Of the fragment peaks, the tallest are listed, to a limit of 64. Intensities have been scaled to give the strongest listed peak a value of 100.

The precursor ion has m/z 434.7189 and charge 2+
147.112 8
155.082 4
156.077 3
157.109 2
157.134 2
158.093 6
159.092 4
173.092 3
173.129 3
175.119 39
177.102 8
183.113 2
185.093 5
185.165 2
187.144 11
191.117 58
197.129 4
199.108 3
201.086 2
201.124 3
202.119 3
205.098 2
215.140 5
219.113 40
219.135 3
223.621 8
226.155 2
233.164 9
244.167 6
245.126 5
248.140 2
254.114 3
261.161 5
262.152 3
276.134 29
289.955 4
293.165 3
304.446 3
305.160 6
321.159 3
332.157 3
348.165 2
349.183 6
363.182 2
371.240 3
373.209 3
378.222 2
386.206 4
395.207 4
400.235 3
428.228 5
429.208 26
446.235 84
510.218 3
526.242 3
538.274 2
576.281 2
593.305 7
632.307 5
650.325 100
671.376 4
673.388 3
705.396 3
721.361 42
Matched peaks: 175.119 is y1, 262.152 is y2, 349.183 is y3, 446.235 is y4, 223.621 is y4^2+, 593.305 is y5, 650.325 is y6, 721.361 is y7, 219.113 is b2, 276.134 is b3, 157.109 is y1-H2O, 158.093 is y1-NH3, 245.126 is y2-NH3, 332.157 is y3-NH3, 428.228 is y4-H2O, 429.208 is y4-NH3, 576.281 is y5-NH3, 191.117 is a2, 248.140 is a3, 177.102 is internal-GF-CO, 185.093 is internal-PS, 205.098 is internal-GF
Top hit: FAGFPSSR 99%
Elemental formula: C40H57N11O11
Mass error: -0.8 ppm
Explained intensity: 75%
Bonds covered: 7 of 7
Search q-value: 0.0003
From protein: Protein AHNAK2 (AHNAK2, Q8IVF2)
Protein positions: 4764-4771
Taxon: Homo sapiens
Precursor neutral mass: 867.423 Da
Termini: one end was not made by the enzyme

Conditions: The sample derives from Homo sapiens. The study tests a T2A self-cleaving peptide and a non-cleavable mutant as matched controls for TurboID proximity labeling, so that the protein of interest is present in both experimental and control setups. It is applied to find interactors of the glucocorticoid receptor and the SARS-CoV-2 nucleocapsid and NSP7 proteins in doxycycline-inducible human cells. Sample details: material: cells; extract: streptavidin pull-down of biotinylated proteins. Enzyme: trypsin. The measurements were made on Q Exactive HF. Peaks come from MaxQuant's processed lists, in which most multiply charged fragments are given as 1+.